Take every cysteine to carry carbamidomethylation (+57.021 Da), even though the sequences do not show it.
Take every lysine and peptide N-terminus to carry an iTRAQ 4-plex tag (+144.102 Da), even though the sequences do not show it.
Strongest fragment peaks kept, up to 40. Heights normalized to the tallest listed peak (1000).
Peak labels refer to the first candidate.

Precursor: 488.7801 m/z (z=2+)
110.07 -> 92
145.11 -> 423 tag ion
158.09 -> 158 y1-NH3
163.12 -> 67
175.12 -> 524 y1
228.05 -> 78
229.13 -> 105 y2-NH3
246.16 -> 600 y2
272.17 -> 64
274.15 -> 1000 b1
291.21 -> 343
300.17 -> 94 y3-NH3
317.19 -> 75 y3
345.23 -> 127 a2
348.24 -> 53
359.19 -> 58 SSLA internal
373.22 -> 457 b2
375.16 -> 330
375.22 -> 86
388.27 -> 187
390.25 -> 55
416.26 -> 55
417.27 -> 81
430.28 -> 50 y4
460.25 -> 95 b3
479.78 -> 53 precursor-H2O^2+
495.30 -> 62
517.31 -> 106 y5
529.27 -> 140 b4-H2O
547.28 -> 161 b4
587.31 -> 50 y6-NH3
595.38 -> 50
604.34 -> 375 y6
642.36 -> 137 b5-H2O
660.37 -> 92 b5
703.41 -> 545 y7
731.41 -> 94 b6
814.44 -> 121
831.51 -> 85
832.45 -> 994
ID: EVSSLAAR
Match probability: 0.99
Mods: only the fixed ones
Bond coverage: 7 of 7
Taxon: Mus musculus
Observed mass: 975.546 Da

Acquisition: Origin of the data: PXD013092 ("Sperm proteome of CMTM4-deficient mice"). Sample: Mus musculus. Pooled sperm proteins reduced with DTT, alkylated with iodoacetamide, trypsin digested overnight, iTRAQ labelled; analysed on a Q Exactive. Experimental condition: material: sperm; itraq mix: Cmtm4 knockout and wild type. Cleavage enzyme: trypsin. Which instrument? Q Exactive.